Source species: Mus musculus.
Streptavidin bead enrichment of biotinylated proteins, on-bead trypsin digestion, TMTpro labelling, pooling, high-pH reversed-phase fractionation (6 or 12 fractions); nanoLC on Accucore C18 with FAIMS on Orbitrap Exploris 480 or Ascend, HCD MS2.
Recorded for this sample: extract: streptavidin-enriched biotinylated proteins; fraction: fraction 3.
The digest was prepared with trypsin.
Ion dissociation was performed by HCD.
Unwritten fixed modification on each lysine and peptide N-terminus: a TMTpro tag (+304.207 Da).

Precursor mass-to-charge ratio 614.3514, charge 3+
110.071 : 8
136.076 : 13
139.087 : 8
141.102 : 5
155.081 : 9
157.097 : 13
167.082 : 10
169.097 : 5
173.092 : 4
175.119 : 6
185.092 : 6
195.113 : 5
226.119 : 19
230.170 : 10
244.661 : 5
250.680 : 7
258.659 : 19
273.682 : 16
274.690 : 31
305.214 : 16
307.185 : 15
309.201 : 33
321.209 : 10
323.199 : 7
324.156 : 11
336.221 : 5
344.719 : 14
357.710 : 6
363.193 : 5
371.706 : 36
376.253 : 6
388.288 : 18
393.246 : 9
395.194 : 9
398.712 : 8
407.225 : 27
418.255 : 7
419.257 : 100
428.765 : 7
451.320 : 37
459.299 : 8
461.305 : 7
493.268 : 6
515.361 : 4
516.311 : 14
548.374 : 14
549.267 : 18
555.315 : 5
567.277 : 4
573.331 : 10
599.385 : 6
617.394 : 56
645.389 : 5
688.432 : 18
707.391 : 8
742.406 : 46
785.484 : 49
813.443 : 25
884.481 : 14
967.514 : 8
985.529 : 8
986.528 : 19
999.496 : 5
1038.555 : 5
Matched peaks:
| m/z | ion |
|---|---|
| 451.320 | y(1) +K |
| 548.374 | y(2) +P |
| 274.690 | y(2)^2+ |
| 617.394 | y(3) +S[Dehydrated] |
| 309.201 | y(3)^2+ |
| 688.432 | y(4) +A |
| 344.719 | y(4)^2+ |
| 785.484 | y(5) +P |
| 393.246 | y(5)^2+ |
| 428.765 | y(6)^2+ +A |
| 419.257 | b(1) +N |
| 516.311 | b(2) +P |
| 742.406 | b(4) +PE |
| 813.443 | b(5) +A |
| 884.481 | b(6) +A |
| 985.529 | b(7) +T |
| 599.385 | y(3)-H2O |
| 967.514 | b(7)-H2O |
| 1038.555 | b(8)-H2O |
| 139.087 | int S[Dehydrated]P-CO |
| 141.102 | int AP-CO |
| 155.081 | int AT-H2O |
| 167.082 | int S[Dehydrated]P |
| 169.097 | int AP |
| 173.092 | int AT |
| 195.113 | int PP |
| 324.156 | int PPE |
| 395.194 | int PPEA |
| 567.277 | int PPEAAT |
| 305.214 | intact tag |
Interpretation: NPPEAATAPAS[Dehydrated]PK [high]
Modifications: dehydration on S11
Theoretical neutral mass: 1840.0340 Da
Share of listed intensity explained: 61%
Cleavages seen: 11 of 12
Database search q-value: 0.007
Protein match: Neural cell adhesion molecule 1 (Ncam1, P13595)
Residues: 995-1007
Protein's organism: Mus musculus
Observed mass: 1840.032 Da
Order taken from the database: P3-E4